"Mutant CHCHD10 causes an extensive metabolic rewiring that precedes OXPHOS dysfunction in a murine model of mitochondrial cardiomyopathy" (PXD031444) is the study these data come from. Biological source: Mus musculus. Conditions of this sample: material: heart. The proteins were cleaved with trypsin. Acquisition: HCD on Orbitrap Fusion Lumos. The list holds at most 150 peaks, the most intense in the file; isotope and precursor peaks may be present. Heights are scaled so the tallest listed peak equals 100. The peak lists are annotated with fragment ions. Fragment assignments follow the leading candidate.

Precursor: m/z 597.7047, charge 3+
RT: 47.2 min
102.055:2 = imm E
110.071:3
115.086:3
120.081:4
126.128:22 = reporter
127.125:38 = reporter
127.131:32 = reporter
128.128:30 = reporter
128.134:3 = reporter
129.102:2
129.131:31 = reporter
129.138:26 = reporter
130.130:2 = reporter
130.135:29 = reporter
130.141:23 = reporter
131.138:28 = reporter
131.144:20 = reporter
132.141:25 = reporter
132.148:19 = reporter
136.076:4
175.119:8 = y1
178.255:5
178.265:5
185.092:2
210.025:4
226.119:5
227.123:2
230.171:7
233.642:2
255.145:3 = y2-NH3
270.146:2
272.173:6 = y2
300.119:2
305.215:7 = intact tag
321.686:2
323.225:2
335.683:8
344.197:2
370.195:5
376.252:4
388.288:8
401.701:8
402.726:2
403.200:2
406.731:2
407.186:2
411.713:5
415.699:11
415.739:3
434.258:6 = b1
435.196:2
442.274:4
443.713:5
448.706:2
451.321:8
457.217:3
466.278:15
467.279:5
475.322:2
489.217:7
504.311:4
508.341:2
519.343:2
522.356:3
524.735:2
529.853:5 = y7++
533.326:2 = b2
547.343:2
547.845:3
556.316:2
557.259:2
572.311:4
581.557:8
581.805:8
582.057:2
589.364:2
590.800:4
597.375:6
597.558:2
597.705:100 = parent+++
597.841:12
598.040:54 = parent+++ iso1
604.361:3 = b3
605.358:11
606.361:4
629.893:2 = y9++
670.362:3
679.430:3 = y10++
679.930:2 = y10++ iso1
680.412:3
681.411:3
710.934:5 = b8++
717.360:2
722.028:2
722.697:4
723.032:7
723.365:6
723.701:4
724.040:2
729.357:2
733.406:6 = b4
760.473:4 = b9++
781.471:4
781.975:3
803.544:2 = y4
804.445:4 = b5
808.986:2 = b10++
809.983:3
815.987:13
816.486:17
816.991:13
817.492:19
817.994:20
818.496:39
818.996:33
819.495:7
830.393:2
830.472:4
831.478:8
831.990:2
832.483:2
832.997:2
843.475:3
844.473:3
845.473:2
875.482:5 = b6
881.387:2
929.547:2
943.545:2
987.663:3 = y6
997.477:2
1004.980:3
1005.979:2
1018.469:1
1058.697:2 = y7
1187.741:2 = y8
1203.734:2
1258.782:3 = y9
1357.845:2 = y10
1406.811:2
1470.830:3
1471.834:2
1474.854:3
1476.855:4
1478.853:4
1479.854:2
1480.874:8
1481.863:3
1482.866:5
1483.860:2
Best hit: [TMTpro]-EVAEAAIK[TMTpro]VPR
Confidence: secure, 99%
Modified residues: a TMTpro tag on the N-terminus and a TMTpro tag on K8; Chemical formula: C68[13C]14H141N17[15N]4O22; Precursor mass error: +0.6 ppm; Explained intensity: 51%; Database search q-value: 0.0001; Stretches of unproven order: none